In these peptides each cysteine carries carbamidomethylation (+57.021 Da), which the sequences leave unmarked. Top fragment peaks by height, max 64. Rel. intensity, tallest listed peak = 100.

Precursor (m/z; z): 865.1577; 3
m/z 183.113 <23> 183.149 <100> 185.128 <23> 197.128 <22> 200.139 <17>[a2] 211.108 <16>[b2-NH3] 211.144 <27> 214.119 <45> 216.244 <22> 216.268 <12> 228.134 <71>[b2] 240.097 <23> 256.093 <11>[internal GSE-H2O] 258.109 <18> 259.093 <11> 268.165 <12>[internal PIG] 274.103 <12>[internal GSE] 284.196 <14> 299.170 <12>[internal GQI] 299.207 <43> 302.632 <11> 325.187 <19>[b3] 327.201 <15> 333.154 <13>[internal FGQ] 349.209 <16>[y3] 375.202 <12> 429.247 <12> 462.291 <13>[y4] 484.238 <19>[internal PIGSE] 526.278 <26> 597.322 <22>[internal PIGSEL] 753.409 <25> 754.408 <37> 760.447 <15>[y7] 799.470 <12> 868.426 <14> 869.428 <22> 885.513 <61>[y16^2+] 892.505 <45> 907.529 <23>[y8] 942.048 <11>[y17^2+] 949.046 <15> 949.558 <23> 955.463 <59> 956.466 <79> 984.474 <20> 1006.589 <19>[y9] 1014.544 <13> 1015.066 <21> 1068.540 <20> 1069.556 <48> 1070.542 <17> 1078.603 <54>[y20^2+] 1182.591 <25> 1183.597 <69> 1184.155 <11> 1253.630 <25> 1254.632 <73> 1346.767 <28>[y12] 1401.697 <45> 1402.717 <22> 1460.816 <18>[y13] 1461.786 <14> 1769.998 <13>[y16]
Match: LNPIGSELPVINPDKVFGQILTTK
Est. probability: 99%
Modifications: none
Error: -0.5 ppm
Explained intensity: 29%
Measured neutral mass: 2592.451 Da
Apparently also in the isolation window: VGGLFANLSDNLGFFR, 2+, precursor 863.95. Ions: b3 214.119, b4 327.201, y4 526.278, y6 753.409, y7 868.426, y8 955.463, y10 1182.591, y11 1253.630

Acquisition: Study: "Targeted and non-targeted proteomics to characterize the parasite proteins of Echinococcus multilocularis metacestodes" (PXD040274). The sample was prepared from Echinococcus multilocularis. Conditions of this sample: material: metacestode vesicle tissue; method: nanoLC C18, Q Exactive, data-dependent label-free. Protein cleavage by trypsin. Frag. method: HCD.